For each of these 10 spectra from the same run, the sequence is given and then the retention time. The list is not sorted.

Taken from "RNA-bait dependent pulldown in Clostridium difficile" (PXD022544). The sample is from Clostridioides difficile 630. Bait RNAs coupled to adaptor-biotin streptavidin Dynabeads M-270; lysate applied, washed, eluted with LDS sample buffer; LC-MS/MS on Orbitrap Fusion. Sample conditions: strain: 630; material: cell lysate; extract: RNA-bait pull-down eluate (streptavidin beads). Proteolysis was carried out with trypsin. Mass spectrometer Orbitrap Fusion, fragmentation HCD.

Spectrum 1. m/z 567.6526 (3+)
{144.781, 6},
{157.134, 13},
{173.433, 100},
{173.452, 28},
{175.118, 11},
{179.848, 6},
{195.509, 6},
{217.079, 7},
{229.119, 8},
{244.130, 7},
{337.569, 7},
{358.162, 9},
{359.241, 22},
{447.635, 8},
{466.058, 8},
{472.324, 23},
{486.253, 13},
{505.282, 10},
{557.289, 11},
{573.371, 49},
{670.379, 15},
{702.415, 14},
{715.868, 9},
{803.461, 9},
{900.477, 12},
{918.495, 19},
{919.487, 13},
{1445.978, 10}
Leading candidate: AIKDEILDTETLALR
Reliability: 99%
Competing matches: none close
Assigned peaks:
ion	m/z
a2	157.134
y1	175.118
int(LD)	229.119
int(KD)	244.130
int(DEI)	358.162
y3	359.241
y4	472.324
int(IKDE)	486.253
b5	557.289
y5	573.371
b6	670.379
y6	702.415
y7	803.461
y8-H2O	900.477
y8	918.495
Recorded at 31.1 min

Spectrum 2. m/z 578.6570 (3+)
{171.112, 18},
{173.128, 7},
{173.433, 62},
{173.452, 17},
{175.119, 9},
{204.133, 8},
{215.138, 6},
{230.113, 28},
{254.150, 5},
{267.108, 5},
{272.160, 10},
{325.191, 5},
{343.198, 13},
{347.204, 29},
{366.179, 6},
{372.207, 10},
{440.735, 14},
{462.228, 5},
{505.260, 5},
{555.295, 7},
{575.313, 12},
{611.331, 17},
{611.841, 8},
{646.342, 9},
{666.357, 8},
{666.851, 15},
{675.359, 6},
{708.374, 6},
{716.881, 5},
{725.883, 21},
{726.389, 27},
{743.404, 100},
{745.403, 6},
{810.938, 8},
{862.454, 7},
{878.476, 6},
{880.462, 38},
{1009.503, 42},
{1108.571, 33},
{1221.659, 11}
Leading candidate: IGITQLVEHPALDATR
Reliability: 99%
Competing matches: none close
Assigned peaks:
ion	m/z
b2	171.112
y1	175.119
int(IT)	215.138
int(TQ)	230.113
int(GIT-H2O)	254.150
int(EH)	267.108
int(GIT)	272.160
int(ITQ)	343.198
y3	347.204
int(VEH)	366.179
y7++	372.207
y8++	440.735
y4	462.228
y9++	505.260
y5	575.313
y11++	611.331
y12-H2O++	666.357
y12-NH3++	666.851
y12++	675.359
y13-H2O++	716.881
y13++	725.883
y13++ isotope	726.389
y7	743.404
y15++	810.938
y8-H2O	862.454
y8	880.462
y9	1009.503
y10	1108.571
y11	1221.659
Recorded at 29.9 min

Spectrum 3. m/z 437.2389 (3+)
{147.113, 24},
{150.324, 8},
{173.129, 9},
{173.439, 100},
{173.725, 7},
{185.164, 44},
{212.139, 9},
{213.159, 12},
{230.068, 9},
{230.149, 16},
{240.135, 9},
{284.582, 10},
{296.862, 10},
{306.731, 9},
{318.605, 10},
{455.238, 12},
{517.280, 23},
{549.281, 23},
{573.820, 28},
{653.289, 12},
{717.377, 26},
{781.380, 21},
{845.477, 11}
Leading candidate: VLSTKKETM[+15.9949]EK
Reliability: 99%
Competing matches: none close
Assigned peaks:
ion	m/z
y1	147.113
a2	185.164
b2	213.159
y7++	455.238
y9-CH4SO++	517.280
y9++	549.281
y5	653.289
y6-CH4SO	717.377
y6	781.380
y7-CH4SO	845.477
Recorded at 13.2 min

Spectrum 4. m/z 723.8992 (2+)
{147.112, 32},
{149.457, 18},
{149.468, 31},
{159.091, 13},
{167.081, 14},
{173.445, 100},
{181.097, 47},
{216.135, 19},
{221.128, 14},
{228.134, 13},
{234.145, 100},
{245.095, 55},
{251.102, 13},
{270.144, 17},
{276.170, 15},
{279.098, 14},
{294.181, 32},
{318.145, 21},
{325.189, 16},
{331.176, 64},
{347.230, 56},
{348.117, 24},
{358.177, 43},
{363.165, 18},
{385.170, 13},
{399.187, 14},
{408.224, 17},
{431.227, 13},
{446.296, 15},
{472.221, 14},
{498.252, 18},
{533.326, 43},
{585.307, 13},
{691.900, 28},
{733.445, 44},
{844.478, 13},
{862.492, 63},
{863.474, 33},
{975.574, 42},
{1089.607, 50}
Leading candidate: M[+15.9949]PLNIESLSVISK
Reliability: 99%
Competing matches: none close
Assigned peaks:
ion	m/z
y1	147.112
b2-CH4SO	181.097
y2-H2O	216.135
int(LN)	228.134
y2	234.145
b2	245.095
b3-CH4SO	294.181
int(PLN)	325.189
y3	347.230
b3	358.177
b4-CH4SO	408.224
y4	446.296
b4	472.221
y5	533.326
b5	585.307
prec-CH4SO++	691.900
y7	733.445
y8-H2O	844.478
y8	862.492
y9	975.574
y10	1089.607
Recorded at 32.2 min

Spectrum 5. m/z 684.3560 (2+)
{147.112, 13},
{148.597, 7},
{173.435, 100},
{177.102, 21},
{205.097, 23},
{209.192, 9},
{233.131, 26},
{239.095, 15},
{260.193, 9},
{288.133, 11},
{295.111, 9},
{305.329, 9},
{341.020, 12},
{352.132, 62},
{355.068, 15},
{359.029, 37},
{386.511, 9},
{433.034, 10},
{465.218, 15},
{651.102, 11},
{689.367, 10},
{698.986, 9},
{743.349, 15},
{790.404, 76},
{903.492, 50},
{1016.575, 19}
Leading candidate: GFM[+15.9949]ILTNNNSIK
Reliability: 99%
Competing matches: none close
Assigned peaks:
ion	m/z
y1	147.112
a2	177.102
b2	205.097
y2	260.193
b3-CH4SO	288.133
int(FM[+15.9949])	295.111
b3	352.132
b4	465.218
y6	689.367
y7	790.404
y8	903.492
y9	1016.575
Recorded at 28.5 min

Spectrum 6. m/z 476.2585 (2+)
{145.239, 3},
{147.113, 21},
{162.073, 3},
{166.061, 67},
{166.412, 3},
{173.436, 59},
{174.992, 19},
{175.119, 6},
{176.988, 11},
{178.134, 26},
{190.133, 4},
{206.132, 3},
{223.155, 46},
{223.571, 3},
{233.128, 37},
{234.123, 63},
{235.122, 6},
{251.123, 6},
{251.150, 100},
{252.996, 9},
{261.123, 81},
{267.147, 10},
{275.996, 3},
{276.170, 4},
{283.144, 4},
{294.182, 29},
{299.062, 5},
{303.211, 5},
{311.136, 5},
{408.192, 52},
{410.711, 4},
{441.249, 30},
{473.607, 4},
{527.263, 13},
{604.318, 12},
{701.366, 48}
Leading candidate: LHPYFFK
Reliability: 99%
Competing matches: none close
Assigned peaks:
ion	m/z
y1	147.113
a2	223.155
b2	251.150
y2-H2O	276.170
y2	294.182
int(PYF)	408.192
y3	441.249
y4	604.318
y5	701.366
Recorded at 26.9 min

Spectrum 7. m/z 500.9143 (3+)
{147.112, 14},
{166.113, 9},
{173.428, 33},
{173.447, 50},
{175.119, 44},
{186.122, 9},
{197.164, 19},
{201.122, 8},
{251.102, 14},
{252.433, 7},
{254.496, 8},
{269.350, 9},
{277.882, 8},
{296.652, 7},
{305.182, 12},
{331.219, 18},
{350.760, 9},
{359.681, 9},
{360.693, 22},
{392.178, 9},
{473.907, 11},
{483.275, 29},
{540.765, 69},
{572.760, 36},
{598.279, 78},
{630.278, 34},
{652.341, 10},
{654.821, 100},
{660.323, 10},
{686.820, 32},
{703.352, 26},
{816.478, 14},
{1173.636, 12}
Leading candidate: KLDYM[+15.9949]NPYERR
Reliability: 99%
Competing matches: none close
Assigned peaks:
ion	m/z
y2++	166.113
y1	175.119
y2	331.219
y5++	360.693
int(LDY)	392.178
y8-CH4SO++	540.765
y8++	572.760
y9-CH4SO++	598.279
y9++	630.278
y10-CH4SO++	654.821
y10++	686.820
y5-NH3	703.352
Recorded at 20.4 min

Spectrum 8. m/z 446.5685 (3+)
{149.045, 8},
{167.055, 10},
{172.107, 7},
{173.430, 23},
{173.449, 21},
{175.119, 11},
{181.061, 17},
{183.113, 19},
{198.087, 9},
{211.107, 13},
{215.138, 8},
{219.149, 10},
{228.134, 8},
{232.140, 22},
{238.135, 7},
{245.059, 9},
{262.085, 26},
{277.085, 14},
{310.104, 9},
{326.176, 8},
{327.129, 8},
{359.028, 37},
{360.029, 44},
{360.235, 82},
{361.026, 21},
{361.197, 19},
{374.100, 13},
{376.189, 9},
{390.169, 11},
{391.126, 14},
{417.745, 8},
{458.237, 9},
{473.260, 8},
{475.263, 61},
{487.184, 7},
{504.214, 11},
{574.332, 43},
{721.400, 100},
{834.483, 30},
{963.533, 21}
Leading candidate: LNM[+15.9949]EIFVDKGR
Reliability: 99%
Competing matches: none close
Assigned peaks:
ion	m/z
y3-NH3++	172.107
y1	175.119
b2-NH3	211.107
b2	228.134
y2	232.140
y4++	238.135
int(NM[+15.9949])	262.085
int(M[+15.9949]E)	277.085
y3	360.235
int(M[+15.9949]EI)	390.169
int(NM[+15.9949]E)	391.126
y7++	417.745
y4-NH3	458.237
y8-H2O++	473.260
y4	475.263
b4-NH3	487.184
b4	504.214
y5	574.332
y6	721.400
y7	834.483
y8	963.533
Recorded at 24.1 min

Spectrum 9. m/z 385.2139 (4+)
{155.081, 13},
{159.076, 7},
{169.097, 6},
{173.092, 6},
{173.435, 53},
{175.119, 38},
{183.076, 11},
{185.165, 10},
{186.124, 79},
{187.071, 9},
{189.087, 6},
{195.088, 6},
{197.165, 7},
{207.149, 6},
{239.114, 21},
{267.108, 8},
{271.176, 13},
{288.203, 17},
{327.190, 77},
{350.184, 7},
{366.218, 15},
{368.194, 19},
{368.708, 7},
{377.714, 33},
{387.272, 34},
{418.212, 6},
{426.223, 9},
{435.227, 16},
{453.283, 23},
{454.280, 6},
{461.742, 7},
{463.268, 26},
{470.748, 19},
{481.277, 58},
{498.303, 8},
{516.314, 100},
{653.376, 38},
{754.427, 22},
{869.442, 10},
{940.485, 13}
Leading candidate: EAGKIVADTHEVLR
Reliability: 99%
Competing matches: none close
Assigned peaks:
ion	m/z
int(AD-CO)	159.076
a2	173.092
y1	175.119
b2-H2O	183.076
int(GK)	186.124
int(AD)	187.071
int(TH)	239.114
int(HE)	267.108
y2-NH3	271.176
y2	288.203
y5++	327.190
b4-H2O	368.194
y6-H2O++	368.708
y6++	377.714
y3	387.272
y7-H2O++	426.223
y7++	435.227
y8-H2O++	461.742
y8++	470.748
b5-H2O	481.277
y4-H2O	498.303
y4	516.314
y5	653.376
y6	754.427
y7	869.442
y8	940.485
Recorded at 21.8 min

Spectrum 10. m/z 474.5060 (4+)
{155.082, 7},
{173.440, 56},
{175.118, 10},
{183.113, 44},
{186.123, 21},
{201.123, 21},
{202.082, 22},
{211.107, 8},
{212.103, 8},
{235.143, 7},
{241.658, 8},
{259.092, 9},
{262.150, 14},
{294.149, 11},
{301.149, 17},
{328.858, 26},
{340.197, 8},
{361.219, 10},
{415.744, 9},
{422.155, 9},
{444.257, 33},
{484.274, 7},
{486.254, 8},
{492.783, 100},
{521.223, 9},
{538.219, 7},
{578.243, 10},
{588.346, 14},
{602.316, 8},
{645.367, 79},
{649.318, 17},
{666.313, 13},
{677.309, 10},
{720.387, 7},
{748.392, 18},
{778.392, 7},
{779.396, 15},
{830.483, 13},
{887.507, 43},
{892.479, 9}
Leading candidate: VKEEYVYPGGKGINVSR
Reliability: 99%
Competing matches: none close
Assigned peaks:
ion	m/z
int(PG)	155.082
y1	175.118
int(GK)	186.123
int(PGG)	212.103
int(EE)	259.092
y2	262.150
int(NVS)	301.149
y10+++	328.858
int(PGGK)	340.197
y3	361.219
y8++	415.744
int(EEY)	422.155
y9++	444.257
y10-NH3++	484.274
b4	486.254
y10++	492.783
int(EEYV)	521.223
y5	588.346
y6	645.367
b5	649.318
a6	720.387
b6	748.392
y8	830.483
y9	887.507
Recorded at 22.4 min